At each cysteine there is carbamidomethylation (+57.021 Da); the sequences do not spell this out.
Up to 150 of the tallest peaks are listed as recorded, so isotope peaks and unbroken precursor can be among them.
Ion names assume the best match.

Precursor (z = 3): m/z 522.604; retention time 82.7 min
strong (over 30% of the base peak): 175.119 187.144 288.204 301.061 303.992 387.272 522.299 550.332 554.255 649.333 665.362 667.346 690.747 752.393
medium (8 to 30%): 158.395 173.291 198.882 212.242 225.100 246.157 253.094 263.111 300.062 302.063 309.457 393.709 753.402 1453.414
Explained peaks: 175.119 y1, 288.204 y2, 387.272 y3, 550.332 y4, 665.362 y5, 752.393 y6, 554.255 b5, 667.346 b6, 649.333 b6-H2O, 187.144 a2, 225.100 int. HS, 253.094 int. DH, 753.402 y6 M+1
Top hit: TLDHSLFSDYVLR (99%)
Elemental formula: C71H108N18O22
Monoisotopic mass: 1564.7886 Da
Intensity explained: 58%
Bond coverage: 8 of 12
Measured neutral mass: 1564.790 Da
Order not fixed by the main ion series: T1-S5

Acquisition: Source species: Danio rerio. Sample conditions: material: photoreceptor outer segments (retina); genotype: bbs1 knockout; time: adult, 5 months; extract: sucrose gradient enriched outer segments. The proteins had been digested by trypsin. Spectra were acquired by HCD fragmentation; the instrument was Q Exactive HF.